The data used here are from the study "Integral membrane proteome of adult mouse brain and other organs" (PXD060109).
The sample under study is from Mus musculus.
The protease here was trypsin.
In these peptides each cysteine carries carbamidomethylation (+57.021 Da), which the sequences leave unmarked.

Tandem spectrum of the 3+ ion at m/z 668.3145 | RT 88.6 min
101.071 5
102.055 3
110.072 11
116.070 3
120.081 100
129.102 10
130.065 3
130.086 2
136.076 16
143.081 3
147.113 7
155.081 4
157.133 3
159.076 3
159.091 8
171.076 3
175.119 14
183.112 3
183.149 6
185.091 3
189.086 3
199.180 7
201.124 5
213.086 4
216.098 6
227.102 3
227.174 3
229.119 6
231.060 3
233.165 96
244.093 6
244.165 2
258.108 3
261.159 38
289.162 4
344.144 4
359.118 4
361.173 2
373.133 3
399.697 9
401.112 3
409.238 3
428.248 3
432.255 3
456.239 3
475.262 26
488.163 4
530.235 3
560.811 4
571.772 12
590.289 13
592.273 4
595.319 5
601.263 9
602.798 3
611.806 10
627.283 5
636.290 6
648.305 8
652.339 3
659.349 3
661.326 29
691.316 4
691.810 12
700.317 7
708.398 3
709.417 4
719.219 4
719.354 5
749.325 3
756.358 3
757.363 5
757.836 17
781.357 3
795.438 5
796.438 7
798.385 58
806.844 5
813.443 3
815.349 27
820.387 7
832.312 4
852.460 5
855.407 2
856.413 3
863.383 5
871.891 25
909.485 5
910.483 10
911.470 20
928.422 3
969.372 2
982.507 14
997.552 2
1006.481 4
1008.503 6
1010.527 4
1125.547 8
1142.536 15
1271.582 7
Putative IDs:
1) FLLDDQECAIHADSVNR [0.99]
Modifications: only the fixed ones; Theoretical neutral mass: 2001.9214 Da; Error: +0.1 ppm; Cleavages seen: 14 of 16; Source protein: Cingulin-like protein 1 (Cgnl1, Q6AW69); Organism: Mus musculus; Observed mass: 2001.922 Da
Annotated peaks:
- imm Q, 101.071
- imm E, 102.055
- imm H, 110.072
- imm F, 120.081
- y1, 175.119
- int. LL-CO, 199.180
- int. LD-CO, 201.124
- int. DQ-CO, 216.098
- int. LL, 227.174
- int. LD, 229.119
- int. DD, 231.060
- a2, 233.165
- int. DQ, 244.093
- int. QE, 258.108
- b2, 261.159
- y2, 289.162
- int. LDD, 344.144
- int. DDQ, 359.118
- int. DQE, 373.133
- y7²⁺, 399.697
- y8²⁺, 456.239
- y4, 475.262
- int. DDQE, 488.163
- y10²⁺, 571.772
- y5, 590.289
- y11-H2O²⁺, 627.283
- y11²⁺, 636.290
- y6, 661.326
- y12-H2O²⁺, 691.316
- y12-NH3²⁺, 691.810
- y12²⁺, 700.317
- y13-NH3²⁺, 749.325
- y13²⁺, 757.836
- y7-NH3, 781.357
- y7, 798.385
- y14-NH3²⁺, 806.844
- y14²⁺, 815.349
- y15-NH3²⁺, 863.383
- y15²⁺, 871.891
- y8, 911.470
- y9, 982.507
- y10, 1142.536
- y11, 1271.582